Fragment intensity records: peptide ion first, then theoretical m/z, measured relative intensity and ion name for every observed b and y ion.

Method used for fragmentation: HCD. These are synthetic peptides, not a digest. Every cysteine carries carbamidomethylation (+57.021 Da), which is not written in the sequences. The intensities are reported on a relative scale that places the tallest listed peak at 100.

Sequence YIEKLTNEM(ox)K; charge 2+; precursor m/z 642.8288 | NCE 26
<peaks>
147.113 ... 16 [y1]
277.155 ... 67 [b2]
294.148 ... 43 [y2]
406.197 ... 30 [b3]
423.191 ... 6 [y3]
440.234 ... 11 [y7 2+]
496.258 ... 17 [b8 2+]
504.755 ... 79 [y8 2+]
534.292 ... 16 [b4]
537.234 ... 21 [y4]
561.297 ... 35 [y9 2+]
569.776 ... 4 [b9 2+]
638.281 ... 65 [y5]
647.376 ... 35 [b5]
748.424 ... 11 [b6]
751.365 ... 71 [y6]
879.460 ... 53 [y7]
991.509 ... 32 [b8]
1008.503 ... 100 [y8]
1138.545 ... 8 [b9]
</peaks>

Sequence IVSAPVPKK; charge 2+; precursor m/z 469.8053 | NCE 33
<peaks>
147.113 ... 6 [y1]
213.160 ... 26 [b2]
275.208 ... 5 [y2]
284.694 ... 4 [y5 2+]
300.192 ... 6 [b3]
320.213 ... 1 [y6 2+]
363.729 ... 1 [y7 2+]
371.229 ... 1 [b4]
372.261 ... 100 [y3]
413.263 ... 1 [y8 2+]
471.329 ... 3 [y4]
568.382 ... 31 [y5]
639.419 ... 9 [y6]
726.451 ... 72 [y7]
825.519 ... 15 [y8]
</peaks>

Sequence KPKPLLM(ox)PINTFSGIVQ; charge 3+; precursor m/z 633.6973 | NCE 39
<peaks>
147.076 ... 100 [y1]
226.155 ... 13 [b2]
246.145 ... 38 [y2]
339.239 ... 1 [b6 2+]
354.250 ... 3 [b3]
412.757 ... 5 [b7 2+]
461.283 ... 2 [b8 2+]
517.825 ... 6 [b9 2+]
564.387 ... 2 [b5]
574.847 ... 9 [b10 2+]
625.370 ... 10 [b11 2+]
677.471 ... 5 [b6]
698.905 ... 2 [b12 2+]
742.421 ... 1 [b13 2+]
770.931 ... 3 [b14 2+]
824.506 ... 10 [b7]
1034.643 ... 3 [b9]
1148.686 ... 2 [b10]
1249.734 ... 1 [b11]
1540.856 ... 1 [b14]
</peaks>

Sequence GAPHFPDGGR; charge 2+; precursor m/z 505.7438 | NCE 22
<peaks>
129.066 ... 1 [b2]
175.119 ... 1 [y1]
226.119 ... 1 [b3]
289.162 ... 9 [y3]
363.178 ... 6 [b4]
393.188 ... 2 [y7 2+]
441.714 ... 100 [y8 2+]
501.242 ... 24 [y5]
510.246 ... 14 [b5]
607.299 ... 1 [b6]
648.310 ... 11 [y6]
722.326 ... 4 [b7]
785.369 ... 4 [y7]
882.422 ... 1 [y8]
</peaks>

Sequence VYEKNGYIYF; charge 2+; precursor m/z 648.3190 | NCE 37
<peaks>
166.086 ... 100 [y1]
263.139 ... 39 [b2]
329.150 ... 75 [y2]
392.182 ... 14 [b3]
520.277 ... 5 [b4]
634.320 ... 11 [b5]
691.341 ... 14 [b6]
854.404 ... 27 [b7]
904.456 ... 6 [y7]
967.488 ... 9 [b8]
1033.499 ... 4 [y8]
</peaks>

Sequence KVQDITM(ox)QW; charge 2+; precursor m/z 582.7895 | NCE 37
<peaks>
205.097 ... 100 [y1]
228.171 ... 22 [b2]
333.156 ... 30 [y2]
343.198 ... 4 [b6 2+]
356.229 ... 51 [b3]
416.715 ... 4 [b7 2+]
471.256 ... 86 [b4]
480.191 ... 11 [y3]
581.239 ... 6 [y4]
584.340 ... 64 [b5]
685.388 ... 44 [b6]
832.423 ... 24 [b7]
960.482 ... 15 [b8]
</peaks>

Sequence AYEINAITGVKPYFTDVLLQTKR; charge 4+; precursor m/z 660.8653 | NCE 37
<peaks>
175.119 ... 40 [y1]
235.108 ... 100 [b2]
303.214 ... 10 [y2]
323.206 ... 11 [y5 2+]
364.150 ... 35 [b3]
379.748 ... 9 [y6 2+]
404.262 ... 23 [y3]
429.282 ... 4 [y7 2+]
477.234 ... 2 [b4]
486.795 ... 3 [y8 2+]
532.320 ... 48 [y4]
537.319 ... 6 [y9 2+]
591.277 ... 5 [b5]
622.688 ... 2 [y16 3+]
645.404 ... 83 [y5]
660.382 ... 5 [y17 3+]
662.314 ... 4 [b6]
692.385 ... 7 [y11 2+]
740.912 ... 25 [y12 2+]
758.488 ... 58 [y6]
775.398 ... 4 [b7]
804.959 ... 29 [y13 2+]
857.557 ... 30 [y7]
883.004 ... 11 [y15 2+]
933.528 ... 35 [y16 2+]
972.584 ... 21 [y8]
990.070 ... 11 [y17 2+]
1025.588 ... 11 [y18 2+]
1073.631 ... 23 [y9]
1082.610 ... 8 [y19 2+]
1220.700 ... 15 [y10]
1383.763 ... 9 [y11]
1480.816 ... 99 [y12]
1608.911 ... 6 [y13]
</peaks>

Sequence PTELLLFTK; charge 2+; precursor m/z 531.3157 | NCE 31
<peaks>
147.113 ... 28 [y1]
199.108 ... 51 [b2]
248.160 ... 31 [y2]
328.150 ... 26 [b3]
395.229 ... 39 [y3]
441.234 ... 29 [b4]
508.313 ... 30 [y4]
554.318 ... 16 [b5]
621.397 ... 33 [y5]
667.403 ... 14 [b6]
734.481 ... 33 [y6]
814.471 ... 3 [b7]
863.524 ... 82 [y7]
915.519 ... 3 [b8]
964.571 ... 100 [y8]
</peaks>

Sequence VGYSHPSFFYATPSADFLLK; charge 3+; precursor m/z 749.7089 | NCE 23
<peaks>
147.113 ... 2 [y1]
157.097 ... 1 [b2]
260.197 ... 1 [y2]
320.160 ... 1 [b3]
373.281 ... 1 [y3]
407.193 ... 1 [b4]
445.753 ... 63 [y8 2+]
496.277 ... 17 [y9 2+]
511.740 ... 4 [b9 2+]
520.349 ... 2 [y4]
531.795 ... 1 [y10 2+]
544.251 ... 5 [b5]
593.272 ... 14 [b10 2+]
613.327 ... 1 [y11 2+]
628.790 ... 23 [b11 2+]
635.376 ... 1 [y5]
679.314 ... 25 [b12 2+]
706.413 ... 3 [y6]
727.841 ... 1 [b13 2+]
728.336 ... 1 [b7]
793.445 ... 7 [y7]
852.438 ... 1 [y15 2+]
875.405 ... 3 [b8]
890.498 ... 100 [y8]
937.923 ... 1 [b17 2+]
991.546 ... 16 [y9]
994.465 ... 1 [b18 2+]
1022.473 ... 14 [b9]
1062.583 ... 7 [y10]
1185.536 ... 7 [b10]
1225.646 ... 1 [y11]
1256.573 ... 11 [b11]
1357.621 ... 9 [b12]
</peaks>

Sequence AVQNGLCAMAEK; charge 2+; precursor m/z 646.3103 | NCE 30
<peaks>
147.113 ... 30 [y1]
171.113 ... 44 [b2]
276.155 ... 13 [y2]
299.171 ... 25 [b3]
347.193 ... 34 [y3]
413.214 ... 6 [b4]
478.233 ... 22 [y4]
549.270 ... 43 [y5]
561.258 ... 15 [y10 2+]
709.301 ... 89 [y6]
822.385 ... 18 [y7]
879.406 ... 66 [y8]
993.449 ... 100 [y9]
1121.508 ... 37 [y10]
</peaks>

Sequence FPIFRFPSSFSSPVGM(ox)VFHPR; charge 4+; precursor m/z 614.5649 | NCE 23
<peaks>
205.119 ... 1 [y3 2+]
245.128 ... 4 [b2]
272.172 ... 2 [y2]
278.653 ... 1 [y4 2+]
328.187 ... 1 [y5 2+]
331.195 ... 1 [b5 2+]
352.520 ... 1 [y9 3+]
358.213 ... 1 [b3]
381.531 ... 1 [y10 3+]
401.705 ... 1 [y6 2+]
404.729 ... 1 [b6 2+]
409.231 ... 2 [y3]
430.216 ... 2 [y7 2+]
459.564 ... 1 [y12 3+]
479.750 ... 1 [y8 2+]
496.771 ... 1 [b8 2+]
505.281 ... 1 [b4]
528.276 ... 5 [y9 2+]
540.287 ... 1 [b9 2+]
549.936 ... 1 [y15 3+]
556.299 ... 3 [y4]
571.792 ... 2 [y10 2+]
613.821 ... 1 [b10 2+]
615.308 ... 100 [y11 2+]
650.993 ... 1 [y17 3+]
655.367 ... 2 [y5]
657.338 ... 1 [b11 2+]
688.843 ... 1 [y12 2+]
700.016 ... 5 [y18 3+]
700.854 ... 2 [b12 2+]
728.696 ... 2 [b19 3+]
732.359 ... 1 [y13 2+]
737.710 ... 11 [y19 3+]
749.380 ... 1 [b13 2+]
770.061 ... 3 [y20 3+]
775.875 ... 1 [y14 2+]
798.914 ... 1 [b14 2+]
802.403 ... 1 [y6]
808.450 ... 1 [b6]
824.401 ... 1 [y15 2+]
827.425 ... 1 [b15 2+]
859.424 ... 2 [y7]
900.943 ... 1 [b16 2+]
950.477 ... 1 [b17 2+]
958.493 ... 1 [y8]
1055.546 ... 1 [y9]
1079.567 ... 1 [b9]
1400.700 ... 1 [b12]
</peaks>